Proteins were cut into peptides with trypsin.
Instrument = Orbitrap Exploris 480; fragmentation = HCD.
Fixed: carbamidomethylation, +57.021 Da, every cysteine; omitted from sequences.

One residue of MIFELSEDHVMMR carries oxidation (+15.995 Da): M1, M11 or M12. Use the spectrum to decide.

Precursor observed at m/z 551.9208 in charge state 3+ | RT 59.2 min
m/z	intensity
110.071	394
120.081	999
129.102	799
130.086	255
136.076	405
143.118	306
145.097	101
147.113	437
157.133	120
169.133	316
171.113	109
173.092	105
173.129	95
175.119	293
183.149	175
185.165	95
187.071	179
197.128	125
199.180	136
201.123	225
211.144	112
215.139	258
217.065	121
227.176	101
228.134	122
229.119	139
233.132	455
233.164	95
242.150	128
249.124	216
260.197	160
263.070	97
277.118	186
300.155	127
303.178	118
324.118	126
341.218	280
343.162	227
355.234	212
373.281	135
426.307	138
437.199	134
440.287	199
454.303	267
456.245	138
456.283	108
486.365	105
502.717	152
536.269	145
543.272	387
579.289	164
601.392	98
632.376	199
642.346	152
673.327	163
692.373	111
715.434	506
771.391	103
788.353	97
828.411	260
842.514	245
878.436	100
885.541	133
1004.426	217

Putting the modification on M1 matches y8++ at 502.717, y5+ at 673.327 and y8+ at 1004.426; putting it on M11 does not. Ion(s) y8++ at 502.717, y5+ at 673.327 and y8+ at 1004.426: match for M1, no match for M12. Answer: M1 (M(ox)IFELSEDHVMMR).

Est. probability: 99%
Ion assignments: y1+ 175.119, y3+ 437.199, y4+ 536.269, y5+ 673.327, y6+ 788.353, y8+ 1004.426, y8++ 502.717, b2-CH4SO+ 197.128, a2+ 233.132, immonium H 110.071, immonium F 120.081
Likely also present: KVEVEGEGLNDILIK (3+), giving y1+ 147.113, y2+ 260.197, y3+ 373.281, b4+ 456.283, y4+ 486.365, y5+ 601.392, b6+ 642.346, y6+ 715.434, b7+ 771.391, b8+ 828.411, y8+ 885.541